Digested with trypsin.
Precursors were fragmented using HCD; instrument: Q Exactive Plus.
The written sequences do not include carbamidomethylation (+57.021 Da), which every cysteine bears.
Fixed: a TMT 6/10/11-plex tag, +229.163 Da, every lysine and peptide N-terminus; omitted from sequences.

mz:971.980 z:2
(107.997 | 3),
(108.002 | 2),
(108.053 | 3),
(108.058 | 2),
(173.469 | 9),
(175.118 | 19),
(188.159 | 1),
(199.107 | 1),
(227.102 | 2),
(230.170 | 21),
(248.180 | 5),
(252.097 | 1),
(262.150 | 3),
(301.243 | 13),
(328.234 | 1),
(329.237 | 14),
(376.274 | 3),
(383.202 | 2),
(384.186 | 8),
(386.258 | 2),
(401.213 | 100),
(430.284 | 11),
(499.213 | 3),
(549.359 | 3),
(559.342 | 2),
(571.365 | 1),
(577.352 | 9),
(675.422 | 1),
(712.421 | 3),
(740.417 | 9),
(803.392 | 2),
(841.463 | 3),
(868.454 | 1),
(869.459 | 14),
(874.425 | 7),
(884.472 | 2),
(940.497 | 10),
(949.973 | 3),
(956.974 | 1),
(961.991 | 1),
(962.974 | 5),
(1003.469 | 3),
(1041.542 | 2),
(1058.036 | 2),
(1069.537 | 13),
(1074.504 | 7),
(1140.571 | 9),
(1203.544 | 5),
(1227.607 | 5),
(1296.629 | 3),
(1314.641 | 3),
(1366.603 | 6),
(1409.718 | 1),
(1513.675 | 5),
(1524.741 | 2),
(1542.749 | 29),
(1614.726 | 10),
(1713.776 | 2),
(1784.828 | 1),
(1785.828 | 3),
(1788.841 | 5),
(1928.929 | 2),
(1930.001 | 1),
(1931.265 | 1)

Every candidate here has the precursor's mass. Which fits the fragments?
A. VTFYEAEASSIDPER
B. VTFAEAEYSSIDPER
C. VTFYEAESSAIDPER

It's A: VTFYEAEASSIDPER. Looking at matched b and y ions, we get 21 for A, 13 for B and 18 for C.

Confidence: confident
Fragment ions:
| m/z | ion |
|---|---|
| 175.118 | y1 |
| 199.107 | PE-CO internal |
| 227.102 | PE internal |
| 230.170 | whole tag |
| 301.243 | a1 |
| 329.237 | b1 |
| 383.202 | y3-H2O |
| 384.186 | y3-NH3 |
| 401.213 | y3 |
| 430.284 | b2 |
| 499.213 | y4-NH3 |
| 549.359 | a3 |
| 559.342 | b3-H2O |
| 577.352 | b3 |
| 712.421 | a4 |
| 740.417 | b4 |
| 803.392 | y7 |
| 841.463 | a5 |
| 869.459 | b5 |
| 874.425 | y8 |
| 940.497 | b6 |
| 962.974 | precursor-H2O++ |
| 1003.469 | y9 |
| 1041.542 | a7 |
| 1069.537 | b7 |
| 1074.504 | y10 |
| 1140.571 | b8 |
| 1203.544 | y11 |
| 1227.607 | b9 |
| 1296.629 | b10-H2O |
| 1314.641 | b10 |
| 1366.603 | y12 |
| 1409.718 | b11-H2O |
| 1513.675 | y13 |
| 1524.741 | b12-H2O |
| 1542.749 | b12 |
| 1614.726 | y14 |